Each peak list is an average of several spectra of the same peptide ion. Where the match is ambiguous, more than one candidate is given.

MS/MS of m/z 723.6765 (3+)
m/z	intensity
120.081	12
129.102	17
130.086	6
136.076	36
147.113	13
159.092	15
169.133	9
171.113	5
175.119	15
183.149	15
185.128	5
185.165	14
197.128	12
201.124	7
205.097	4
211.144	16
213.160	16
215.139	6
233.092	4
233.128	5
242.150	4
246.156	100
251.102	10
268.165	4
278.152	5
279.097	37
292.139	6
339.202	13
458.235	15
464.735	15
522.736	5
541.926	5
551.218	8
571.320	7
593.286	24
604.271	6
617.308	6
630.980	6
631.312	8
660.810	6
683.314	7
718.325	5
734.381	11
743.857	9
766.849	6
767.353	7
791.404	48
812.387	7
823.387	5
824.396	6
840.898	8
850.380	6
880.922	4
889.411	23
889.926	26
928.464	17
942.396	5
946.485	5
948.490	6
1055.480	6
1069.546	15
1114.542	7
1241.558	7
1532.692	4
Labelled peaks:
y2 246.16
y7 791.40
b2 279.10
Y immonium 136.08
y16^3 593.29
y8 928.46
internal LP 211.14
internal LP-CO 183.15
y1 175.12
y8^2 464.74
W immonium 159.09
y4 458.24
y6 734.38
a2 251.10
y13^2 743.86
y15^2 840.90
y17^3 iso1 631.31
internal PGHSGD 551.22
y5 571.32
y14^2 812.39
b11 1241.56
b6 683.31
y9 1114.54
internal PGH 292.14
y17^3 630.98
b10 1055.48
b9 942.40
b13^2 718.33
internal LPG 268.17
Match: YDLPGHSGDIWHGYLPDAR 99%
Formula: C99H137N27O29
Calculated monoisotopic mass: 2168.0076 Da
Protein: Glycogen debranching enzyme (glgX, P15067)

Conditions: In terms of species, the sample is from Escherichia coli. The peptide ions were fragmented by HCD.